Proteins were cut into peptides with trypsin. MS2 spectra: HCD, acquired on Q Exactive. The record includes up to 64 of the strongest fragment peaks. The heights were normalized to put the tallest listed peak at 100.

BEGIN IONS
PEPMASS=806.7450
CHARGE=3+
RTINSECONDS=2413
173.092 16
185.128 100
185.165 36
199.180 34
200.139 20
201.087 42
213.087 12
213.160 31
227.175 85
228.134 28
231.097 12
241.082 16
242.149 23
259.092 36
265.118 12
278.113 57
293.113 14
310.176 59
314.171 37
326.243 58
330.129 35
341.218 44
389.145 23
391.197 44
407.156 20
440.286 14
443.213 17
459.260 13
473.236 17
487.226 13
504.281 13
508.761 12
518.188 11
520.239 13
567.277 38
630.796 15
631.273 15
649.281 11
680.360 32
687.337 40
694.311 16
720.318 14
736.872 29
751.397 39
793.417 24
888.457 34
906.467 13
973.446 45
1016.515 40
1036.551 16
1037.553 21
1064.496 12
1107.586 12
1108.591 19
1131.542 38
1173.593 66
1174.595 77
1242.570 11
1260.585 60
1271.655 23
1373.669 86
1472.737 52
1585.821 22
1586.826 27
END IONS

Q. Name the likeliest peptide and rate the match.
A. IAEEYNLLVIEDGAHALGAEYK - 99%

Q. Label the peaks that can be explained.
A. 173.092 internal-AE-CO, 185.128 b2, 185.165 internal-LV-CO, 199.180 internal-LL-CO, 200.139 internal-NL-CO, 201.087 internal-AE, 213.160 internal-LV, 227.175 internal-LL, 228.134 internal-NL, 231.097 internal-EE-CO, 241.082 internal-EE-H2O, 242.149 internal-ALG, 259.092 internal-EE, 265.118 internal-EY-CO, 278.113 internal-YN, 293.113 internal-EY, 310.176 y2, 314.171 b3, 326.243 internal-LLV, 330.129 internal-AEE, 341.218 internal-NLL, 389.145 internal-EYN-H2O, 391.197 internal-YNL, 407.156 internal-EYN, 440.286 internal-NLLV, 443.213 b4, 504.281 internal-YNLL, 508.761 y10 2+, 520.239 internal-EYNL, 567.277 y5, 630.796 y12 2+, 680.360 y6, 687.337 y13 2+, 720.318 b6, 736.872 y14 2+, 751.397 y7, 793.417 y15 2+, 888.457 y8, 1016.515 y10, 1131.542 y11, 1242.570 y12-H2O, 1260.585 y12, 1373.669 y13, 1472.737 y14, 1585.821 y15, 1586.826 y15 13C

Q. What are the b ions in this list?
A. b2, b3, b4 and b6.

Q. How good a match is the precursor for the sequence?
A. Theory gives m/z 806.7444; the error is then +0.7 ppm.

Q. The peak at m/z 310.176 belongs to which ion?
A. m/z 310.176 represents y2, namely the last 2 residues (YK), charge 1+.

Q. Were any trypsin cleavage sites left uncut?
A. There are none.